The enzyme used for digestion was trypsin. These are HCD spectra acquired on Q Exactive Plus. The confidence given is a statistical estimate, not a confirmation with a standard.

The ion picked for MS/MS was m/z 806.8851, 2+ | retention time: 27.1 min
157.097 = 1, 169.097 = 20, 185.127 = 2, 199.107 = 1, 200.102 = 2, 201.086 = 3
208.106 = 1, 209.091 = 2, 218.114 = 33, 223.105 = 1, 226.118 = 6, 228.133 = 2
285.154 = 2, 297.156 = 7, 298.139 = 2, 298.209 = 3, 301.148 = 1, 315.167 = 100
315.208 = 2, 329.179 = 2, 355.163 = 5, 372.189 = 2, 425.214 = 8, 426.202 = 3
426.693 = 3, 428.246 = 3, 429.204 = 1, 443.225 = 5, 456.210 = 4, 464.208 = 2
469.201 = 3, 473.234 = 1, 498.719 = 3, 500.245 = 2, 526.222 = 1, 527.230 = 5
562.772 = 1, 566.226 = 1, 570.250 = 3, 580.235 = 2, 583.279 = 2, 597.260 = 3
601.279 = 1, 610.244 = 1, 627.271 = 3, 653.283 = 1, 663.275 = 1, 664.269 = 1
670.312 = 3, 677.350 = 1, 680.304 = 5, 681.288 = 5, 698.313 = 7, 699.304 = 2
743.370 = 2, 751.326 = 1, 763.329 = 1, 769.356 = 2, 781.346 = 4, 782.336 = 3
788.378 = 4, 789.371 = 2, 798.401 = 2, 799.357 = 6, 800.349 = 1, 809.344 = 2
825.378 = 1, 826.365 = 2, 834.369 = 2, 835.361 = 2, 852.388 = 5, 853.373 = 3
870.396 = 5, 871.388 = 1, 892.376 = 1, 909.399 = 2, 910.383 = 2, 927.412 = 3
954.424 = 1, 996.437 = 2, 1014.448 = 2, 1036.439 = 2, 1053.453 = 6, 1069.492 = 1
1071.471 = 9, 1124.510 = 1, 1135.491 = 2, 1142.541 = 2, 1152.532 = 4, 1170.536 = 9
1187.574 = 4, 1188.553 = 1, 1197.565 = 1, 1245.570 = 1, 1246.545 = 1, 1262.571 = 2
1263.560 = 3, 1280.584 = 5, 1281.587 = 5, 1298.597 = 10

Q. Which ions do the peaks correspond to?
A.
| m/z | ion |
|---|---|
| 218.114 | y2 +AQ |
| 315.167 | y3 +P |
| 443.225 | y4 +Q |
| 743.370 | y8 |
| 199.107 | b2 +TP |
| 456.210 | b4 +QE |
| 570.250 | b5 +N |
| 627.271 | b6 +G |
| 698.313 | b7 +A |
| 799.357 | b8 +T |
| 870.396 | b9 +A |
| 927.412 | b10 +G |
| 1014.448 | b11 +S |
| 1071.471 | b12 +G |
| 1170.536 | b13 +V |
| 1298.597 | b14 +Q |
| 200.102 | y2-H2O |
| 201.086 | y2-NH3 |
| 297.156 | y3-H2O |
| 298.139 | y3-NH3 |
| 425.214 | y4-H2O |
| 426.202 | y4-NH3 |
| 610.244 | b6-NH3 |
| 680.304 | b7-H2O |
| 681.288 | b7-NH3 |
| 781.346 | b8-H2O |
| 782.336 | b8-NH3 |
| 852.388 | b9-H2O |
| 853.373 | b9-NH3 |
| 909.399 | b10-H2O |
| 910.383 | b10-NH3 |
| 996.437 | b11-H2O |
| 1053.453 | b12-H2O |
| 1152.532 | b13-H2O |
| 1280.584 | b14-H2O |
| 670.312 | a7 |
| 1142.541 | a13 |
| 157.097 | int GV |
| 169.097 | int PA |
| 226.118 | int PQ |
| 228.133 | int VQ |
| 285.154 | int GVQ |
| 301.148 | int GATA |
| 355.163 | int PQE |
| 372.189 | int SGVQ |
| 469.201 | int PQEN |
| 526.222 | int PQENG |
| 597.260 | int PQENGA |
| 1281.587 | b14-H2O isotope |

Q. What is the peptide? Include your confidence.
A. TPQENGATAGSGVQPAQ [99%]